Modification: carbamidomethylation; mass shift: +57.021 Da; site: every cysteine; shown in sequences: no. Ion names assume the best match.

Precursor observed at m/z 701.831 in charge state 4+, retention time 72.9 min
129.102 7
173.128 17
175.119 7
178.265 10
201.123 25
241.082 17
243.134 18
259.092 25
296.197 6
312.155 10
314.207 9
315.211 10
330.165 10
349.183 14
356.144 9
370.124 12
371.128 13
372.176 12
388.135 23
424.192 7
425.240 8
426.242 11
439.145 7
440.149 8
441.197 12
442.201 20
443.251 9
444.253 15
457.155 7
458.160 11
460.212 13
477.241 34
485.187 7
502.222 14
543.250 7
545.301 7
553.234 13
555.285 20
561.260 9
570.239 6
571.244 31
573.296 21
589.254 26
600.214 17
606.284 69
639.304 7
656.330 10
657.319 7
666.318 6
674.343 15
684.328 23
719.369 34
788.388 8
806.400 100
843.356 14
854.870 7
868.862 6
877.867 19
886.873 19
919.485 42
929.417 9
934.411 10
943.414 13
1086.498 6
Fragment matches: internal SI-CO at 173.13, y1 at 175.12, internal SI at 201.12, internal EE-H2O at 241.08, internal LE at 243.13, internal EE at 259.09, internal SIL-H2O at 296.20, internal SLE-H2O at 312.16, internal SIL at 314.21, internal SLE at 330.17, y3 at 349.18, internal PEE at 356.14, internal EEE-H2O at 370.12, internal EEE at 388.14, internal LSLE at 443.25, y4-NH3 at 460.21, y4 at 477.24, internal PEEE at 485.19, y5-NH3 at 589.25, internal PEEED at 600.21, y5 at 606.28, y6 at 719.37, y7-H2O at 788.39, y7 at 806.40, b14++ at 843.36, b15-H2O++ at 877.87, b15++ at 886.87, y8 at 919.49, b16-H2O++ at 934.41, b16++ at 943.41, b9 at 1086.50
Sequence: EKTM(ox)M(ox)TFGKPEEEDSILSLEQSSR (0.90)
PTMs: oxidation on M4 and oxidation on M5 | Calculated monoisotopic mass: 2803.2892 Da | Intensity explained: 63% | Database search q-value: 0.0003 | Organism: Saccharomyces cerevisiae | Stretches of unproven order: E1-K9, P10-D14

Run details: The sample comes from Saccharomyces cerevisiae. The digest was prepared with trypsin. Run on Orbitrap Fusion Lumos.